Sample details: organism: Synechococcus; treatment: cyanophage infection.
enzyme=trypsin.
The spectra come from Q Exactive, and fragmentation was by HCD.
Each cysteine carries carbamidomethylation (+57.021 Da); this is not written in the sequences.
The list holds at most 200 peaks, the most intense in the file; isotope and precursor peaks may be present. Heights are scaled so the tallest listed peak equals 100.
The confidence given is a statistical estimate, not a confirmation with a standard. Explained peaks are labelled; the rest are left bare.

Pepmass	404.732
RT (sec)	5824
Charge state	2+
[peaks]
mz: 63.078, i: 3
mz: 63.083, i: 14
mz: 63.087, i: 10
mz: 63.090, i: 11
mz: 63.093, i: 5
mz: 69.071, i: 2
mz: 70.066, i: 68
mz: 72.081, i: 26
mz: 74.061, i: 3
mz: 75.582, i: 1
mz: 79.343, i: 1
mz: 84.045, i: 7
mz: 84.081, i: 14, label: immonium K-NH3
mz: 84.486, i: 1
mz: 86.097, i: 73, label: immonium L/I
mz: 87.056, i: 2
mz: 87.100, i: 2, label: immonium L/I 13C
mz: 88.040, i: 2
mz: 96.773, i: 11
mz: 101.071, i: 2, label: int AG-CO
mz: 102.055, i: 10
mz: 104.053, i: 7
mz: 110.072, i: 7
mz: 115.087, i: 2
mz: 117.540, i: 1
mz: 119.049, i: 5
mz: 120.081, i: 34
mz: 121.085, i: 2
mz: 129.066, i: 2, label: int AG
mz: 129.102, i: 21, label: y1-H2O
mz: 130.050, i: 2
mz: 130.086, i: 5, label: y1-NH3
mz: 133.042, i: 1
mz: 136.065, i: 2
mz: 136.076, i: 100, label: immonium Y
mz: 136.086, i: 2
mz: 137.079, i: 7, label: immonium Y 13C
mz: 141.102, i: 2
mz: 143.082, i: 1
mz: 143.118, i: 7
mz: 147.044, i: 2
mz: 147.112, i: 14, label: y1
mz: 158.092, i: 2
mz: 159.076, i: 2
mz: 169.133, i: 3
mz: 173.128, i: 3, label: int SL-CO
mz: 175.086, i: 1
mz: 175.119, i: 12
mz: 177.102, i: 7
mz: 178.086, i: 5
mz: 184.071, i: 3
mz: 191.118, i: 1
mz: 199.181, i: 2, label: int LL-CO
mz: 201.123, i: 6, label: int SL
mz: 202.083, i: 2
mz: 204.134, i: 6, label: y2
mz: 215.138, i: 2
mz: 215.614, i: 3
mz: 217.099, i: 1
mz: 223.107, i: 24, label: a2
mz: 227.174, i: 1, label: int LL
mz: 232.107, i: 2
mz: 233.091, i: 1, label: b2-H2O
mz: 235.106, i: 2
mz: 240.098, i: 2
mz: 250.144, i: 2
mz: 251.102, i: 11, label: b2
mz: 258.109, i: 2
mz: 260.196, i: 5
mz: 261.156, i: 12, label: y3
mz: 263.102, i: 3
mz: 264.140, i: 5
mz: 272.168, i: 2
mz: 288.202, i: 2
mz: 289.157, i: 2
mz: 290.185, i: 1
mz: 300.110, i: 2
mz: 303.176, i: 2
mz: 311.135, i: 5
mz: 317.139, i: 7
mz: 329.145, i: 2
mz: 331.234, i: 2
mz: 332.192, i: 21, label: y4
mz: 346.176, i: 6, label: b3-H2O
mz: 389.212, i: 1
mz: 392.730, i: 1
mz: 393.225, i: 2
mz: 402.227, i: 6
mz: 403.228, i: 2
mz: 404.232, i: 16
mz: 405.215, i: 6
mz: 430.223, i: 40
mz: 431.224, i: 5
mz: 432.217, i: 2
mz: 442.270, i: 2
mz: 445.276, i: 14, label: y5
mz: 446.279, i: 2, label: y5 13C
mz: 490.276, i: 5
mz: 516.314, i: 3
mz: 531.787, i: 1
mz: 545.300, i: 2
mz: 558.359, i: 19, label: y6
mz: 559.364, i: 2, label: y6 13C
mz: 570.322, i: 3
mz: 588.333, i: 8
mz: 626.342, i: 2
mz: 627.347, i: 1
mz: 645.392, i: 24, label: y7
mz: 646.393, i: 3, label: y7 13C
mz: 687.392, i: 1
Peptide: YSLLAGGK
How sure: confident
Matched intensity: 47%; Backbone bonds with an ion: 7 of 7; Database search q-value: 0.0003; Precursor neutral mass: 807.449 Da
Looks chimeric with: CRIPVEQALK, 3+, precursor 405.23. Ions: y2 260.196, b2 317.139, y3 331.234, b3 430.223, y5 588.333, b5 626.342